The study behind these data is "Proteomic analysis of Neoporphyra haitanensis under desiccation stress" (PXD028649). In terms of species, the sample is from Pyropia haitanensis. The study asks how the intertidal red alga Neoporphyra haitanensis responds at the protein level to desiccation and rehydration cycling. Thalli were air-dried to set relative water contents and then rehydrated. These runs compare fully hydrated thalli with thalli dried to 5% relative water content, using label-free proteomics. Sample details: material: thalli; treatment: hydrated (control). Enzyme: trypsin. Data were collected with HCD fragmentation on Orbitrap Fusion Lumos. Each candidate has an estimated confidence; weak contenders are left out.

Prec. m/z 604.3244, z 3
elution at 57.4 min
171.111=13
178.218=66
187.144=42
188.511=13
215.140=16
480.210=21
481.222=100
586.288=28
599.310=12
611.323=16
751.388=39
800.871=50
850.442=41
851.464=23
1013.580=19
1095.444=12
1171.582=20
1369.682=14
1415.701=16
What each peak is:
- y5, 611.323
- y7 +AS(-h2o), 751.388
- y8 +V, 850.442
- y11 +SAY, 1171.582
- y11^2, 586.288
- y13 +PT, 1369.682
- b2 +TL, 215.140
- a2, 187.144
Peptide call: TLNLPTSAYVAS(-h2o)FAFAR
Estimated probability: 40%
Runners-up: none found